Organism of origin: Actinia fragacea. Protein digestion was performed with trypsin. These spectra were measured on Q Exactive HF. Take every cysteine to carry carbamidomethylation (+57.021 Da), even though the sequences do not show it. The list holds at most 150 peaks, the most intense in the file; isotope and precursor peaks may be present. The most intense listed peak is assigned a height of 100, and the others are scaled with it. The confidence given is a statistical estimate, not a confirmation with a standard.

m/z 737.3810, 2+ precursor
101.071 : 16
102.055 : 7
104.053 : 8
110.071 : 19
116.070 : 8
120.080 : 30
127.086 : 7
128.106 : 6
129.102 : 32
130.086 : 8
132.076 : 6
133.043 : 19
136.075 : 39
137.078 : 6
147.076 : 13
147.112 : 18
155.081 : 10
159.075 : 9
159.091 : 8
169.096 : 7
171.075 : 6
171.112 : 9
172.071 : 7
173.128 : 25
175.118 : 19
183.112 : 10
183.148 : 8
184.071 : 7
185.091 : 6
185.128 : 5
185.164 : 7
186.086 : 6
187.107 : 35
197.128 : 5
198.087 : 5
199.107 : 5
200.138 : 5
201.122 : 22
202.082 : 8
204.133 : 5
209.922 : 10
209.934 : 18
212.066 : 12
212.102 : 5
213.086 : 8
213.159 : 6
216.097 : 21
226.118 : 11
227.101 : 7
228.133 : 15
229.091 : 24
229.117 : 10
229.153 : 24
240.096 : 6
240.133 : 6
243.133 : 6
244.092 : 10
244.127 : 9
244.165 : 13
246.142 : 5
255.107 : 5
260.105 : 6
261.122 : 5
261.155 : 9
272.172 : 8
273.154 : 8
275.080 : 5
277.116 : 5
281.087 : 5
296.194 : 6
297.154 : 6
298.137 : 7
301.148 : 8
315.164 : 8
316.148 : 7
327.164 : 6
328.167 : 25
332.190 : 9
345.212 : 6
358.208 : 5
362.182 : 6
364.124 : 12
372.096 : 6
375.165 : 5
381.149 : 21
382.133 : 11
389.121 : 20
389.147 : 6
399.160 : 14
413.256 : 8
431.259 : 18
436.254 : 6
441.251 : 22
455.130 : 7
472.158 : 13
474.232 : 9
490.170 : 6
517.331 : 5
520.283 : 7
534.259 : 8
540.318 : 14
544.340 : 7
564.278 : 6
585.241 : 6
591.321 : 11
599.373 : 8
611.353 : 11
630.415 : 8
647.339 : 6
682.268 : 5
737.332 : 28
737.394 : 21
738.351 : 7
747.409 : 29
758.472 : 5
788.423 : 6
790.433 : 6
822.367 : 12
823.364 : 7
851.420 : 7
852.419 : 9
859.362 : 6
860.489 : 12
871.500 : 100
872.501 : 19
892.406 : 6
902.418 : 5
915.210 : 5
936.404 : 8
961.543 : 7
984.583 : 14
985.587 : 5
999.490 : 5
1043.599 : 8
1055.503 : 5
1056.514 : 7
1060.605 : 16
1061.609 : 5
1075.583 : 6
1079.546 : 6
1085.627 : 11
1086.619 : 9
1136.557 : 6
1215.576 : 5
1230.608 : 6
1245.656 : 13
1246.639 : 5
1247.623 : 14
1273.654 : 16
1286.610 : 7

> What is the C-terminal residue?
It is lysine (K).

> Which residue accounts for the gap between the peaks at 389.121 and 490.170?
The distance between the peaks is 101.049, which fits the residue mass of threonine (T), 101.048.

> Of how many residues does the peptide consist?
The peptide has 13 residues.

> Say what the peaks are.
Imm-M 104.05, y1-H2O 129.10, y1-NH3 130.09, Imm-C(cam) 133.04, y1 147.11, b2-NH3 212.07, b2 229.09, y2-NH3 244.13, y2 261.16, y3-NH3 315.16, internal PMV 328.17, y3 332.19, b3-NH3 372.10, internal CTI 375.17, b3 389.12, y4 431.26, y8++ 436.25, internal IPMV 441.25, b4-H2O 472.16, b4 490.17, internal PMVIV 540.32, y5 544.34, b5-H2O 585.24, internal PMVIVA 611.35, y8 871.50, y8 iso1 872.50, y9 984.58, y9 iso1 985.59, y10 1085.63, y11 1245.66

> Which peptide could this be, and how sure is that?
NNCTIPMVIVANK
Confidence: 99%
Close rivals: n/a